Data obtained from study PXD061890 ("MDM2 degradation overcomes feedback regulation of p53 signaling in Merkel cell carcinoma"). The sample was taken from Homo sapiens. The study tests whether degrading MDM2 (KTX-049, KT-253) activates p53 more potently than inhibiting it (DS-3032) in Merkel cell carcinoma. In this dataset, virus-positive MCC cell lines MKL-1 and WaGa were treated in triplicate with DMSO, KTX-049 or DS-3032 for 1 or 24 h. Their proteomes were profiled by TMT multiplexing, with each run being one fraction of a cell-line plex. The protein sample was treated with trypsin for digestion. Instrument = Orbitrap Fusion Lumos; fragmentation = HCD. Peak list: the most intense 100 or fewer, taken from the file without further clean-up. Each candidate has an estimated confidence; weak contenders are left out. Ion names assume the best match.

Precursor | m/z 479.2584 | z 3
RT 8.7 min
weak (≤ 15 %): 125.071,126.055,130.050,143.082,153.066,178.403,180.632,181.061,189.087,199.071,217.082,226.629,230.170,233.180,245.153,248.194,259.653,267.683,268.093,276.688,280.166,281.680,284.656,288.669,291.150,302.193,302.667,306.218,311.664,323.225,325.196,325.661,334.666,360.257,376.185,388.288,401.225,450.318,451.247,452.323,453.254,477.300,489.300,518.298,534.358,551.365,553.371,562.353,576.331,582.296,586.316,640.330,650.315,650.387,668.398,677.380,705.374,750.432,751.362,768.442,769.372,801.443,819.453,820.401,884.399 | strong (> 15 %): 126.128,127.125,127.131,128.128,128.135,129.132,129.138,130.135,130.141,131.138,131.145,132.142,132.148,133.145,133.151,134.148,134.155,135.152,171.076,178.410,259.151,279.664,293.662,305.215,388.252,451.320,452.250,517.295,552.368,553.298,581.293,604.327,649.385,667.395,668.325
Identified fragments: y1 at 451.320 | y2 at 552.368 | y2²⁺ at 276.688 | y3 at 667.395 | y4 at 768.442 | b1 at 452.250 | b2 at 581.293 | b3 at 668.325 | b4 at 769.372 | b5 at 884.399 | y2-H2O at 534.358 | y2-H2O²⁺ at 267.683 | y3-H2O at 649.385 | y3-H2O²⁺ at 325.196 | y4-H2O at 750.432 | b2-CH4SO at 517.295 | b3-CH4SO at 604.327 | b3-H2O at 650.315 | b4-CH4SO at 705.374 | b4-H2O at 751.362 | b5-CH4SO at 820.401 | a2 at 553.298 | a3 at 640.330 | ST-H2O internal at 171.076 | ST internal at 189.087 | ES-H2O internal at 199.071 | ES internal at 217.082 | intact tag at 305.215 | reporter ion at 126.128 | reporter ion at 127.125 | reporter ion at 127.131 | reporter ion at 128.128 | reporter ion at 128.135 | reporter ion at 129.132 | reporter ion at 129.138 | reporter ion at 130.135 | reporter ion at 130.141 | reporter ion at 131.138 | reporter ion at 131.145 | reporter ion at 132.142 | reporter ion at 132.148 | reporter ion at 133.145 | reporter ion at 133.151 | reporter ion at 134.148 | reporter ion at 134.155 | reporter ion at 135.152 | intact tag iso1 at 306.218 | y1 iso1 at 452.323 | b1 iso1 at 453.254 | b2-CH4SO iso1 at 518.298 | y2 iso1 at 553.371 | b2 iso1 at 582.296 | y3-H2O iso1 at 650.387 | y3 iso1 at 668.398
Proposed peptide: (+304.21)-M(+15.99)ESTDTK(+304.21)
Posterior probability: 99%
Competing matches: none close
Modifications: a TMTpro tag on the N-terminus, oxidation on M1 and a TMTpro tag on K7
Calculated mass: 1434.7521 Da
Intensity explained: 75%
Bonds covered: 6 of 6
Organism: Homo sapiens
Order taken from the database: none